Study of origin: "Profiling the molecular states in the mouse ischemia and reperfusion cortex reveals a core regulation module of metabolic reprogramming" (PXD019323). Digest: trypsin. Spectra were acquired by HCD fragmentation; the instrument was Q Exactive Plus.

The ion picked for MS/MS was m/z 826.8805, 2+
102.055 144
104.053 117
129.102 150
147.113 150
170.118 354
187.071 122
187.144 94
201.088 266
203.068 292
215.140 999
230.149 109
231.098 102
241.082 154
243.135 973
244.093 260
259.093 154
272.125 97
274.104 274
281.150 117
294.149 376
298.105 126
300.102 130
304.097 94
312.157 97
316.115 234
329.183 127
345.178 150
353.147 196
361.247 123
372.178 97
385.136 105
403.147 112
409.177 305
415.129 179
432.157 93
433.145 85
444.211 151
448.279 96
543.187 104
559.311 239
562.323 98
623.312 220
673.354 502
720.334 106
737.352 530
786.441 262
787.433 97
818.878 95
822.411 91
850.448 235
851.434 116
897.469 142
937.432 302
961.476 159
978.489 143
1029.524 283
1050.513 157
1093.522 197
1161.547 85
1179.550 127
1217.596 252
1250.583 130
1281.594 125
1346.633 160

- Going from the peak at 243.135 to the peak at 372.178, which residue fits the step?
  With a residue mass of 129.043, glutamate (E) matches the gap of 129.043.

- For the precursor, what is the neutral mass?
  The calculation (m/z − 1.00728) × 2 returns 1651.746 Da.

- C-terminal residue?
  Residue: lysine (K).

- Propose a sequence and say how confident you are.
    IEEGMDQINK[hydroxyisobutyryl]DM[Oxidation]K	90%

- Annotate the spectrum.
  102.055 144 immonium E
104.053 117 immonium M
129.102 150 y1-H2O
147.113 150 y1
170.118 354 n/a
187.071 122 n/a
187.144 94 n/a
201.088 266 n/a
203.068 292 n/a
215.140 999 a2
230.149 109 y2-CH4SO
231.098 102 n/a
241.082 154 n/a
243.135 973 b2
244.093 260 n/a
259.093 154 n/a
272.125 97 n/a
274.104 274 n/a
281.150 117 n/a
294.149 376 y2
298.105 126 int(EEG-H2O)
300.102 130 n/a
304.097 94 int(GMD)
312.157 97 n/a
316.115 234 int(EEG)
329.183 127 n/a
345.178 150 y3-CH4SO
353.147 196 n/a
361.247 123 n/a
372.178 97 b3
385.136 105 n/a
403.147 112 n/a
409.177 305 y3
415.129 179 n/a
432.157 93 int(GMDQ)
433.145 85 n/a
444.211 151 int(NK[hydroxyisobutyryl]D)
448.279 96 n/a
543.187 104 n/a
559.311 239 y4-CH4SO
562.323 98 n/a
623.312 220 y4
673.354 502 y5-CH4SO
720.334 106 n/a
737.352 530 y5
786.441 262 y6-CH4SO
787.433 97 n/a
818.878 95 n/a
822.411 91 n/a
850.448 235 n/a
851.434 116 n/a
897.469 142 n/a
937.432 302 n/a
961.476 159 y7-NH3
978.489 143 y7
1029.524 283 y8-CH4SO
1050.513 157 n/a
1093.522 197 y8
1161.547 85 n/a
1179.550 127 n/a
1217.596 252 n/a
1250.583 130 n/a
1281.594 125 y10
1346.633 160 y11-CH4SO

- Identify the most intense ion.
  The ion a2 accounts for m/z 215.140: the first 2 residues (IE), charge 1+, minus CO.

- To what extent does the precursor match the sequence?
  The calculated value is m/z 826.8789, and the resulting error is +1.9 ppm.

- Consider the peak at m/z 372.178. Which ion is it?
  Identity of m/z 372.178: b3 - the first 3 residues (IEE), charge 1+.

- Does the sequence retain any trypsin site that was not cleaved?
  Count: 0.